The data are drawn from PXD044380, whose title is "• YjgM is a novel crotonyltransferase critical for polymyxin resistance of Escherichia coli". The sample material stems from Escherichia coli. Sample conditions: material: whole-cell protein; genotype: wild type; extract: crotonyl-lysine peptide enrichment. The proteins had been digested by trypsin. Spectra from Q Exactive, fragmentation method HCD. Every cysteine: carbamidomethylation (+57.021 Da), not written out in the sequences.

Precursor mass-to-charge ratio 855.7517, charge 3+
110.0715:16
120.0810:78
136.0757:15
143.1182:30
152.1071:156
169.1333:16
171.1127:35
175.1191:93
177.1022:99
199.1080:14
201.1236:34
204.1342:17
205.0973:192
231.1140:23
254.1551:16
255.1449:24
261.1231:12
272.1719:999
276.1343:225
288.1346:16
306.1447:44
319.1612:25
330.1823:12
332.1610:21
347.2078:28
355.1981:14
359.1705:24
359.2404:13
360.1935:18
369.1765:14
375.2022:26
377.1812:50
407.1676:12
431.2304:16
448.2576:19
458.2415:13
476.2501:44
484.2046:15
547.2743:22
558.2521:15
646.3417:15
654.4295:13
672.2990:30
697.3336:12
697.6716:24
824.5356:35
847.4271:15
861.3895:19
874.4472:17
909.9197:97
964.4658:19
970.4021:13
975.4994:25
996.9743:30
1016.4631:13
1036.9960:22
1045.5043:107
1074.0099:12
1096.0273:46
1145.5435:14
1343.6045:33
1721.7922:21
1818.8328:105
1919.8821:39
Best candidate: GFAVTPPELTK[Crotonyl]DDERYPGHDPR
Confidence: 90%
Competing matches: none in contention
Modified residues: crotonylation on K11
Theoretical neutral mass: 2564.2296 Da
Mass error: +1.4 ppm
Matched intensity: 66%
Bonds covered: 7 of 21
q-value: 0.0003
Species: Escherichia coli
Order taken from the database: G1-F2, P7-D20
Marked peaks:
110.0715:16 [immonium H]
120.0810:78 [immonium F]
136.0757:15 [immonium Y]
143.1182:30 [internal AV-CO]
152.1071:156 [unassigned]
169.1333:16 [unassigned]
171.1127:35 [internal AV]
175.1191:93 [y1]
177.1022:99 [a2]
199.1080:14 [internal TP]
201.1236:34 [internal VT]
204.1342:17 [unassigned]
205.0973:192 [b2]
231.1140:23 [unassigned]
254.1551:16 [unassigned]
255.1449:24 [y2-NH3]
261.1231:12 [internal YP]
272.1719:999 [y2]
276.1343:225 [b3]
288.1346:16 [unassigned]
306.1447:44 [unassigned]
319.1612:25 [unassigned]
330.1823:12 [unassigned]
332.1610:21 [unassigned]
347.2078:28 [a4]
355.1981:14 [unassigned]
359.1705:24 [unassigned]
359.2404:13 [unassigned]
360.1935:18 [unassigned]
369.1765:14 [unassigned]
375.2022:26 [b4]
377.1812:50 [unassigned]
407.1676:12 [internal PGHD]
431.2304:16 [unassigned]
448.2576:19 [a5]
458.2415:13 [b5-H2O]
476.2501:44 [b5]
484.2046:15 [unassigned]
547.2743:22 [unassigned]
558.2521:15 [unassigned]
646.3417:15 [unassigned]
654.4295:13 [unassigned]
672.2990:30 [unassigned]
697.3336:12 [unassigned]
697.6716:24 [unassigned]
824.5356:35 [unassigned]
847.4271:15 [unassigned]
861.3895:19 [unassigned]
874.4472:17 [unassigned]
909.9197:97 [unassigned]
964.4658:19 [unassigned]
970.4021:13 [unassigned]
975.4994:25 [unassigned]
996.9743:30 [y16++]
1016.4631:13 [unassigned]
1036.9960:22 [y17-NH3++]
1045.5043:107 [y17++]
1074.0099:12 [unassigned]
1096.0273:46 [y18++]
1145.5435:14 [unassigned]
1343.6045:33 [unassigned]
1721.7922:21 [unassigned]
1818.8328:105 [unassigned]
1919.8821:39 [unassigned]